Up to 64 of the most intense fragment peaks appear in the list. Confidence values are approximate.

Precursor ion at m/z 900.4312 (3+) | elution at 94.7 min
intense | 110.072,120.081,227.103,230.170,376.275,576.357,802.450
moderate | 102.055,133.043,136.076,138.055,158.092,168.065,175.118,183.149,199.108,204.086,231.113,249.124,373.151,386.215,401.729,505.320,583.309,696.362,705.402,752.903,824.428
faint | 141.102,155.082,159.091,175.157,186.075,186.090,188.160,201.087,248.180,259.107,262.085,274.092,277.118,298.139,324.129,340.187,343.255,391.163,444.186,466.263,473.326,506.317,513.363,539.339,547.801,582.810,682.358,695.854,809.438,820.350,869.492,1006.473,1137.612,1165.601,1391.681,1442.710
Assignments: y1 at 376.275 | y2 at 505.320 | y3 at 576.357 | y4 at 705.402 | y5 at 802.450 | y5^2 at 401.729 | b2 at 277.118 | b3 at 391.163 | b2-H2O at 259.107 | b3-H2O at 373.151 | b4-H2O at 444.186 | a1 at 102.055 | a2 at 249.124 | internal PE-CO at 199.108 | internal AE at 201.087 | internal PE at 227.103 | internal C[Carbamidomethyl]T at 262.085 | internal PEA at 298.139 | internal HAD at 324.129 | internal LPE at 340.187 | imm(H) at 110.072 | imm(F) at 120.081 | imm(C(cam)) at 133.043 | intact tag at 230.170
Call: EFNAETFTFHADLC[Carbamidomethyl]TLPEAEK[TMT6plex] (confidence 90%)
PTMs: carbamidomethylation on C14 and a TMT 6/10/11-plex tag on K21
Chemical formula: C118[13C]4H180N27[15N]O39S
Monoisotopic mass: 2698.2788 Da
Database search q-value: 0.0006
Protein: Albumin (ALB, P49822)
Taxon: Canis lupus
Measured neutral mass: 2698.272 Da

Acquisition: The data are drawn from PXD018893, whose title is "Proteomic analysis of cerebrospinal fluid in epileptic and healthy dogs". Sample: Canis lupus familiaris. Experimental condition: material: cerebrospinal fluid. Cleaved with trypsin. Instrument | Q Exactive Plus.